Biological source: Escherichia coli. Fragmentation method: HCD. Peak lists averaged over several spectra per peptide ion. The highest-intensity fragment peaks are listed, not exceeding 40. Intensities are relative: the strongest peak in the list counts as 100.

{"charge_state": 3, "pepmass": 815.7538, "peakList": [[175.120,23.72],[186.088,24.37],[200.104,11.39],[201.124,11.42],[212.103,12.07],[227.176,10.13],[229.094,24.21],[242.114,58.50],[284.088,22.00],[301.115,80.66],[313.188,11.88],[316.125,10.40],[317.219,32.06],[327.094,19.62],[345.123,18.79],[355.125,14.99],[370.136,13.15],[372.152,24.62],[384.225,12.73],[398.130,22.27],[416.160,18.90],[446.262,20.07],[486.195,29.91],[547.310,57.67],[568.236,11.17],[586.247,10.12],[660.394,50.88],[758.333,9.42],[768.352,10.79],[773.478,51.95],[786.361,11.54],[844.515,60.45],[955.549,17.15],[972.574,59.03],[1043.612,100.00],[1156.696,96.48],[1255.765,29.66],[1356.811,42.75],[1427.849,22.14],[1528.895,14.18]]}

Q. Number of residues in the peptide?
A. Peptide length = 25 residues.

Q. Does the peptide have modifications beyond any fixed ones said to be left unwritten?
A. Yes, record carbamylation on the N-terminus.

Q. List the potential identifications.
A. [+43.0058]-ANDAAGDGTTTATVLAQAIITEGLK (0.99)

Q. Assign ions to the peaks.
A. 1043.61 [y10], 1156.70 [y11], 301.12 [int. NDA], 844.52 [y8], 972.57 [y9], 547.31 [y5], 773.48 [y7], 660.39 [y6], 1356.81 [y13], 317.22 [y3], 486.20 [b5], 1255.77 [y12], 372.15 [int. NDAA], 229.09 [b2], 398.13 [b4-NH3], 1427.85 [y14], 446.26 [y4], 327.09 [b3-NH3], 955.55 [y9-NH3], 1528.90 [y15], 384.23 [int. LAQA], 313.19 [int. LAQ], 201.12 [int. TV], 200.10 [int. AQ], 316.13 [a3], 227.18 [int. II]

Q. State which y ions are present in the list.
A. y3, y4, y5, y6, y7, y8, y9, y10, y11, y12, y13, y14 and y15.